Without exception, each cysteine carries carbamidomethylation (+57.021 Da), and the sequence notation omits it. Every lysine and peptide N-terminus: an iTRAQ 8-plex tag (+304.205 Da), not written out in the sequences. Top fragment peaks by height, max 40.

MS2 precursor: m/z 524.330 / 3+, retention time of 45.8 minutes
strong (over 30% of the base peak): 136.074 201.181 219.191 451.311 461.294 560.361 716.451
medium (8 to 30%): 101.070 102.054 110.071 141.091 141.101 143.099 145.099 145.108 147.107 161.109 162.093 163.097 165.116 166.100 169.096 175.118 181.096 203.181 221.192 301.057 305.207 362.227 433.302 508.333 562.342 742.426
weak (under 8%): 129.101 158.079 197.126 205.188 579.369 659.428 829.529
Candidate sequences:
1. GVVVGLYQK - 0.99
PTMs: only the fixed ones
Molecular formula: C59[13C]14H123N17[15N]2O18
Calculated monoisotopic mass: 1569.9704 Da
Explained intensity: 48%
Protein match: Cytosol aminopeptidase (S-Lap7, Q500X4)
Position in protein: 41-49
Species: Drosophila melanogaster
Measured neutral mass: 1569.968 Da
Residues whose order the peaks leave open: none
Peak annotations:
m/z 101.070: Q immonium
m/z 136.074: Y immonium
m/z 305.207: tag ion
m/z 362.227: b(1)
m/z 433.302: a(2)
m/z 451.311: y(1)
m/z 461.294: b(2)
m/z 560.361: b(3)
m/z 562.342: y(2)-NH3
m/z 579.369: y(2)
m/z 659.428: b(4)
m/z 716.451: b(5)
m/z 742.426: y(3)
m/z 829.529: b(6)

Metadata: Organism(s): Drosophila melanogaster. Experimental condition: material: male reproductive system (testis, accessory gland, ejaculatory duct, ejaculatory bulb); extract: TiO2 phosphopeptide enrichment; mixed conditions: Wolbachia wMel-infected and uninfected males, 3 replicates each. The peptides come from proteins digested with trypsin. MS2 spectra: HCD, acquired on Q Exactive HF.